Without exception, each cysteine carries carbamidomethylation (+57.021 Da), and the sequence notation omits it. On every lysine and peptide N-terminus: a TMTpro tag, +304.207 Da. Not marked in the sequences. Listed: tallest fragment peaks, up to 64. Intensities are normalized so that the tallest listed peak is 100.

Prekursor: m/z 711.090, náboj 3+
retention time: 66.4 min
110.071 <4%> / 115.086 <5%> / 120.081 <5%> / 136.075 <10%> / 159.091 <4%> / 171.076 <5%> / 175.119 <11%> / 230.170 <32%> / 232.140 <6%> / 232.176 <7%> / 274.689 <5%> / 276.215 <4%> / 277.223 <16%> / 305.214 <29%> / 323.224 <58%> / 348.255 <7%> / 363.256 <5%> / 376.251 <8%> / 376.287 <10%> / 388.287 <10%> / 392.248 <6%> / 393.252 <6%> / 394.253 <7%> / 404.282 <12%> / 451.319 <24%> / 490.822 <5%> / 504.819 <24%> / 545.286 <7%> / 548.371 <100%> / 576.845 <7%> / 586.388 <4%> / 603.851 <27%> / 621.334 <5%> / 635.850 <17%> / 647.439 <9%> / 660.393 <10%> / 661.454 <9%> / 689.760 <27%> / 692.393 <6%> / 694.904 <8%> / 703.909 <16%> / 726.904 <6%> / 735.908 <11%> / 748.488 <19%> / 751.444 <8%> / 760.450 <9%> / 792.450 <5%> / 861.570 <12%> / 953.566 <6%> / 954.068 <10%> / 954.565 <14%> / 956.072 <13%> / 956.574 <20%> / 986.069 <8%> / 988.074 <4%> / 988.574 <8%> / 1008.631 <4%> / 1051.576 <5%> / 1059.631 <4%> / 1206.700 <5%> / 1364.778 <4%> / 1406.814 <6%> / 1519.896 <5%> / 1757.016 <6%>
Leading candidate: VKGDM[+15.9949]DISLPK
Conf.: 99%
Lower-ranked matches: none
Modified residues: oxidation on M5 | Molecular formula: C76[13C]21H166N16[15N]6O27S | Monoisotopic mass: 2130.2540 Da | Bonds covered: 7 of 10 | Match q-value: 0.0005 | Protein match: Neuroblast differentiation-associated protein AHNAK (AHNAK, Q09666) | Residues: 4607-4617
Assignments:
y2 2+ 274.689
cleaved tag 305.214
a1 376.287
b1 404.282
y1 451.319
b4 2+ 504.819
y2 548.371
b6 2+ 635.850
y3 661.454
prec-CH4SO 3+ 689.760
b7 2+ 692.393
b8-H2O 2+ 726.904
b8 2+ 735.908
y4 748.488
b9 2+ 792.450
y5 861.570
b4 1008.631
y7-CH4SO 1059.631
b6-CH4SO 1206.700
b8-CH4SO 1406.814
b9-CH4SO 1519.896

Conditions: Sample origin: Homo sapiens. Protein cleavage by trypsin. Which instrument and fragmentation? Orbitrap Exploris 480 and HCD.